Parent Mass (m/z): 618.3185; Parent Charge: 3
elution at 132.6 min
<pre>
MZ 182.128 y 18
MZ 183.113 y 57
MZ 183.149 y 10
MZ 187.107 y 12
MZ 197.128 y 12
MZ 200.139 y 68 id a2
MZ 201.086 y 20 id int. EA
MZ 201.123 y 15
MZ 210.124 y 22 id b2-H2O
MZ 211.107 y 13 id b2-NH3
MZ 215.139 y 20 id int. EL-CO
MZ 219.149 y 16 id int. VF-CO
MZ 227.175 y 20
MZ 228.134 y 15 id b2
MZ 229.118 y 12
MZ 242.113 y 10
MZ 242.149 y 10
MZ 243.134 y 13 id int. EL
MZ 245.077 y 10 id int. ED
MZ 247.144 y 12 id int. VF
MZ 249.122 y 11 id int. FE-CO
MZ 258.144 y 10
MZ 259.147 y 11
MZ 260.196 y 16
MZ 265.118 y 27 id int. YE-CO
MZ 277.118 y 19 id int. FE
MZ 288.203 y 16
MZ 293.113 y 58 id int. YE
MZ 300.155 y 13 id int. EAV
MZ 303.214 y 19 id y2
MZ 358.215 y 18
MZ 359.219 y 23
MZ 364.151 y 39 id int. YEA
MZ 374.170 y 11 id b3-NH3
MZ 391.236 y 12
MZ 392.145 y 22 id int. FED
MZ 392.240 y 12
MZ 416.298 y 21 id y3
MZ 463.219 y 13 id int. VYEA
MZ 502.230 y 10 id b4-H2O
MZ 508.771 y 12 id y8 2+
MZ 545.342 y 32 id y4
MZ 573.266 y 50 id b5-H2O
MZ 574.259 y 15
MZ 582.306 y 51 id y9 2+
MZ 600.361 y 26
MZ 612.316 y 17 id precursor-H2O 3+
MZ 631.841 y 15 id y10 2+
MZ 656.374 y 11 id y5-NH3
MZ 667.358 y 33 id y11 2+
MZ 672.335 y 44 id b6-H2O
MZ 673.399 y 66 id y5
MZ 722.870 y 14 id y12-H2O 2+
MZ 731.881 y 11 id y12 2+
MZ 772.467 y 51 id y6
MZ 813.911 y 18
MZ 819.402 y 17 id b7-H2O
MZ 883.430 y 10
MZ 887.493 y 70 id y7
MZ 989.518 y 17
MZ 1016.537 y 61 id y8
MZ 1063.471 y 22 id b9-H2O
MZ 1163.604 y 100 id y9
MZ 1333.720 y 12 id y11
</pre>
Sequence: QVYEAVFEDVQELRK, 99%
Mods: none | Calculated mass: 1851.9367 Da | Precursor mass error: -1.6 ppm | Share of listed intensity explained: 75% | Backbone bonds with an ion: 12 of 14 | Source protein: Putative cysteine ligase BshC (bshC, Q8KC68) | Precursor neutral mass: 1851.934 Da | Residues whose order the peaks leave open: Q1-V2, R14-K15

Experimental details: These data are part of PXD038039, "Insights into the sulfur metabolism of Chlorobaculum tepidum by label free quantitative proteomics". Taxon: Chlorobaculum tepidum TLS. Recorded for this sample: material: whole cell lysate; time: 20 hours post incubation. Peptides were produced with trypsin as the protease. MS2 fragmentation method: HCD.